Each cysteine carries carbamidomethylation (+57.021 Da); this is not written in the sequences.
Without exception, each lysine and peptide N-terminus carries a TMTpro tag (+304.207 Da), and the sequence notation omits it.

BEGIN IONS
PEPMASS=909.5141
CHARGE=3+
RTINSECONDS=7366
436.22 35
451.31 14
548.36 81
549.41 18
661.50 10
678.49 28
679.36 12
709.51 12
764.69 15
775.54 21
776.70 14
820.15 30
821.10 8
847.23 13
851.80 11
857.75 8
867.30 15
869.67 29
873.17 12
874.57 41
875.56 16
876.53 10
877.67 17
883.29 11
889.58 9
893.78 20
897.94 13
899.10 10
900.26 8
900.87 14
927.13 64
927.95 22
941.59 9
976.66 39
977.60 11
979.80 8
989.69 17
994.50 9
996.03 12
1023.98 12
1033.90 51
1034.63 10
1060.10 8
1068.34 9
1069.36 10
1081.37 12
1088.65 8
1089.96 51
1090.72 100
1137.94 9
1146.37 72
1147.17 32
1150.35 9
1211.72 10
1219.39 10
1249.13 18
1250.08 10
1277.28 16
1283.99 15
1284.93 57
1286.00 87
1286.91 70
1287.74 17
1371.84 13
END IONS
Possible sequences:
  MPGFKGEGPEVDVNLPK: 99%
Mods: only the fixed ones
Calculated monoisotopic mass: 2725.5295 Da
Precursor error: -3.3 ppm
Explained intensity: 46%
Cleavages seen: 11 of 16
Measured neutral mass: 2725.520 Da
Peptide ends: one end was not made by the enzyme
Residues whose order the peaks leave open: P2-G3, K5-E7, G8-E10
Fragment ions: 451.31 -> y1; 548.36 -> y2; 661.50 -> y3; 775.54 -> y4; 874.57 -> y5; 989.69 -> y6; 1088.65 -> y7; 1371.84 -> y10; 996.03 -> y13 2+; 1069.36 -> y14 2+; 1146.37 -> y16 2+; 764.69 -> y16 3+; 436.22 -> b1; 678.49 -> b7 2+; 820.15 -> b10 2+; 869.67 -> b11 2+; 927.13 -> b12 2+; 976.66 -> b13 2+; 1033.90 -> b14 2+; 1089.96 -> b15 2+; 549.41 -> y2 13C; 875.56 -> y5 13C

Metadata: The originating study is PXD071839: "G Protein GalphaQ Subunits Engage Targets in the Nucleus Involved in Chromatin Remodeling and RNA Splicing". The sample analysed here came from Homo sapiens. Recorded for this sample: strain: HEK293A; material: cells; extract: streptavidin pulldown of biotinylated proteins; multiplexed conditions: Galphaq(Q209L)-TurboID, Galphaq(wild type)-TurboID, TurboID-CaaX control. The peptides come from proteins digested with trypsin. Spectra from Orbitrap Fusion, fragmentation method CID. Expect fragment mass errors of up to 0.5 m/z.